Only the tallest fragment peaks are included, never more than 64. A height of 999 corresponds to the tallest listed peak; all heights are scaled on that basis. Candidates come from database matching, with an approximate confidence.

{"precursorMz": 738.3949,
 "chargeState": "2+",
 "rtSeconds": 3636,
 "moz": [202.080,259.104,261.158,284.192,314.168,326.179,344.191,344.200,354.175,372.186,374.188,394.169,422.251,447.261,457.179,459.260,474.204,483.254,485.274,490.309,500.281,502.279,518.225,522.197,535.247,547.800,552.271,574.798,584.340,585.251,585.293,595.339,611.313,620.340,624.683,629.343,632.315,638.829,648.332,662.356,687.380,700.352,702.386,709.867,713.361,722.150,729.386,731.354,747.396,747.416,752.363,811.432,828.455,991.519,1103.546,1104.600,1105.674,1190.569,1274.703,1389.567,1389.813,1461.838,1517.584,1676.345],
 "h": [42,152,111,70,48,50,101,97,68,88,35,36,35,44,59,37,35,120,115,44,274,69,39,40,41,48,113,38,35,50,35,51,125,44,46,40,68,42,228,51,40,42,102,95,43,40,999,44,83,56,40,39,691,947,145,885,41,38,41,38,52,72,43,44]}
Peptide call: NSGILYVTQPLDR
Match confidence: very high, 99%
PTMs: none
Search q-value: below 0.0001
Measured neutral mass: 1474.775 Da
Interpreted peaks:
729.386 y6
991.519 y8
1104.600 y9
828.455 y7
500.281 y4
648.332 b6
259.104 b3
611.313 y5-NH3
483.254 y4-NH3
485.274 b5
344.191 a4
372.186 b4
747.396 b7
354.175 b4-H2O
620.340 a6
447.261 int. GILY
202.080 b2
1274.703 y11
629.343 y11-NH3²⁺
811.432 y7-NH3

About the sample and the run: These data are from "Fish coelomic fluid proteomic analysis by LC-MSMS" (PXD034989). The proteins underwent trypsin digestion. Measured on timsTOF Pro.